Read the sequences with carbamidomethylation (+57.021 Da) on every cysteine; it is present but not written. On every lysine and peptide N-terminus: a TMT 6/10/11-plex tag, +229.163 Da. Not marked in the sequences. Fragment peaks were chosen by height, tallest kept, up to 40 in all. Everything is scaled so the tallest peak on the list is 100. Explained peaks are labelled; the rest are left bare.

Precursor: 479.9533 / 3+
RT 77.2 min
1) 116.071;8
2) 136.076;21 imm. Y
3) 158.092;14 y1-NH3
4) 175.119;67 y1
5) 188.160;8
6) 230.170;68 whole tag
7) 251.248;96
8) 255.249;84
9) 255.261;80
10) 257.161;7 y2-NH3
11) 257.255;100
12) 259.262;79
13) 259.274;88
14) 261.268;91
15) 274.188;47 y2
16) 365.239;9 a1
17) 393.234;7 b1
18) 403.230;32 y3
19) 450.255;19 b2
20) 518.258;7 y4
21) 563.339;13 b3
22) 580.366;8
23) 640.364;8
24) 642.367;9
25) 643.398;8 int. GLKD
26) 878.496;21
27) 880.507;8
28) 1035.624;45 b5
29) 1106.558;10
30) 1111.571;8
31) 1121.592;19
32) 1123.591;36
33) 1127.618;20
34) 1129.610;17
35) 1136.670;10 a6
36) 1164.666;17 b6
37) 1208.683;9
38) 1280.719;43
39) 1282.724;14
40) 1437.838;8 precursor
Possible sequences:
1) YGLKDEVR (near certain)
Mods: only the fixed ones | Monoisotopic mass: 1436.8393 Da | Share of listed intensity explained: 32% | Backbone bonds with an ion: 7 of 7 | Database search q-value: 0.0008 | Order not shown by the fragments: none

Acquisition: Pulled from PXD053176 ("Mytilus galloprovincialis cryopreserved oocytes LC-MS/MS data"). The sample material stems from Mytilus galloprovincialis. Experimental condition: material: oocytes; multiplexed conditions: seawater control, DMSO 1.5 M, ethylene glycol 1.5 M, each cryoprotectant with flash freezing or monitored slow freezing; fraction: 4. Proteolysis: trypsin. Spectra were acquired on LTQ Orbitrap Elite.